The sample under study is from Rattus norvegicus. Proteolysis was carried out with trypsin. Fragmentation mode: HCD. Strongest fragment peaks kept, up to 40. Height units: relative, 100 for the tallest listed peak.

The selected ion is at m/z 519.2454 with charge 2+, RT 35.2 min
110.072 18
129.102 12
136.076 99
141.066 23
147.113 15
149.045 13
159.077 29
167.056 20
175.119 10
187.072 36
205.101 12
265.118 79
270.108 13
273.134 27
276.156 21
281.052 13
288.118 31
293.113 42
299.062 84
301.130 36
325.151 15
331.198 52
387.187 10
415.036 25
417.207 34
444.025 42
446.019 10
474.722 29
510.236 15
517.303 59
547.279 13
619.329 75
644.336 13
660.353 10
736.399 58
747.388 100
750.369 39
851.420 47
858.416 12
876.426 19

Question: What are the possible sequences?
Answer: ADTMTLEEK (0.99)

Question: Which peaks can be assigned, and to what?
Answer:
y1-H2O+: 129.102
y1+: 147.113
a2+: 159.077
b2+: 187.072
b3-H2O+: 270.108
y2+: 276.156
b3+: 288.118
y3-H2O+: 387.187
y7-H2O++: 417.207
y8-H2O++: 474.722
precursor-H2O++: 510.236
y5+: 619.329
y6+: 750.369
y7+: 851.420

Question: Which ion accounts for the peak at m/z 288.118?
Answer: Identity of m/z 288.118: b3+ - the first 3 residues (ADT), charge 1+.

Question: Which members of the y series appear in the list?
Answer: y1, y2, y5, y6 and y7.

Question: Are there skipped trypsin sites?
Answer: No, none.